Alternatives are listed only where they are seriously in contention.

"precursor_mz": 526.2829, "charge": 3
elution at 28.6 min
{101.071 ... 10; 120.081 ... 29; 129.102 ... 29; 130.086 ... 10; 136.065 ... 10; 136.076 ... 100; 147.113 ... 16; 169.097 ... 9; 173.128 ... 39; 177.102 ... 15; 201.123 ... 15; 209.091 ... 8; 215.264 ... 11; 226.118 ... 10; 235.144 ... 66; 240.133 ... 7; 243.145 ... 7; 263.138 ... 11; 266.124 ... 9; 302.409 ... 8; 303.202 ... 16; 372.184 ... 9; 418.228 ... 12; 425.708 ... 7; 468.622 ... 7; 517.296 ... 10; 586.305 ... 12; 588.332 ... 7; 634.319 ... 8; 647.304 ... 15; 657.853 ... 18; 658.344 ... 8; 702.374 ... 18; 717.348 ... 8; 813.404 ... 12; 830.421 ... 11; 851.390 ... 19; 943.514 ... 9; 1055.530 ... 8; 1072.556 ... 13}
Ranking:
* YVNKEIQNAVN(deam)GVK (very high)
Formula: C69H113N19O23
Monoisotopic mass: 1575.8257 Da
Error: +0.8 ppm
Share of listed intensity explained: 60%
Backbone bonds with an ion: 9 of 13
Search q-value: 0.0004
Protein match: Clusterin (CLU, P10909)
Location: 41-54
Order not fixed by the main ion series: Y1-V2, N3-K4, I6-Q7, G12-V13
Interpreted peaks: 147.113: y1; 303.202: y3; 418.228: y4; 517.296: y5; 588.332: y6; 702.374: y7; 943.514: y9; 1072.556: y10; 657.853: y12^2; 263.138: b2; 634.319: b5; 129.102: y1-18; 130.086: y1-17; 813.404: y8-17; 1055.530: y10-17; 235.144: a2; 243.145: int(NK); 372.184: int(NKE); 101.071: immonium Q; 136.076: immonium Y

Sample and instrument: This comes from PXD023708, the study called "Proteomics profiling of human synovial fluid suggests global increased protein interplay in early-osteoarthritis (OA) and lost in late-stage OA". Sample: Homo sapiens. Sample details: material: synovial fluid; clinical group: knee osteoarthritis. Enzymatic digestion was performed using trypsin. MS2 spectra: HCD, acquired on Q Exactive HF-X.